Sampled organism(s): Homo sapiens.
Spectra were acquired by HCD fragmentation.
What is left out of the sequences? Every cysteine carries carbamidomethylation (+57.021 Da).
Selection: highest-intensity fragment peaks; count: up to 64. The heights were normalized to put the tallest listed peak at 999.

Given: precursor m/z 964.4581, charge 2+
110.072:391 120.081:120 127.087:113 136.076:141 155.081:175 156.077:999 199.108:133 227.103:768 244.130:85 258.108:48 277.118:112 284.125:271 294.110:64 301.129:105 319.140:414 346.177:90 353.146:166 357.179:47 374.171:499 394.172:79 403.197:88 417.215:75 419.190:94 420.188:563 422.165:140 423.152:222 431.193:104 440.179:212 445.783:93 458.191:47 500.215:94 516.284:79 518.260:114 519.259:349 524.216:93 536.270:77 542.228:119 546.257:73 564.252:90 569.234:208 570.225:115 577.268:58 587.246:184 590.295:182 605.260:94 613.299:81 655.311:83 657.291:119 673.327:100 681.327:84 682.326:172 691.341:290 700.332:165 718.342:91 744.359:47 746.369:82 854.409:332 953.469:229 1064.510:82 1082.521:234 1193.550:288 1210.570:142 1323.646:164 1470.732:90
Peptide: SSGPEFLQEVYTAVTYH
Estimated confidence: firm, 99%
Not ruled out: none in contention
Elemental formula: C88H126N20O29 | Error: +0.9 ppm | Share of listed intensity explained: 75% | Neutral mass: 1926.902 Da | Order not fixed by the main ion series: S1-E5
Labelled peaks:
156.077 y1
319.140 y2
420.188 y3
519.259 y4
590.295 y5
691.341 y6
854.409 y7
953.469 y8
1082.521 y9
1210.570 y10
1323.646 y11
1470.732 y12
458.191 b5
605.260 b6
718.342 b7
301.129 y2-18
673.327 y6-18
1064.510 y9-18
1193.550 y10-17
440.179 b5-18
587.246 b6-18
700.332 b7-18
127.087 internal GP-28
155.081 internal GP
199.108 internal PE-28
227.103 internal PE
258.108 internal QE
277.118 internal EF
284.125 internal GPE
357.179 internal QEV
374.171 internal PEF
431.193 internal GPEF
518.260 internal EFLQ
744.359 internal PEFLQE
110.072 immonium H
120.081 immonium F
136.076 immonium Y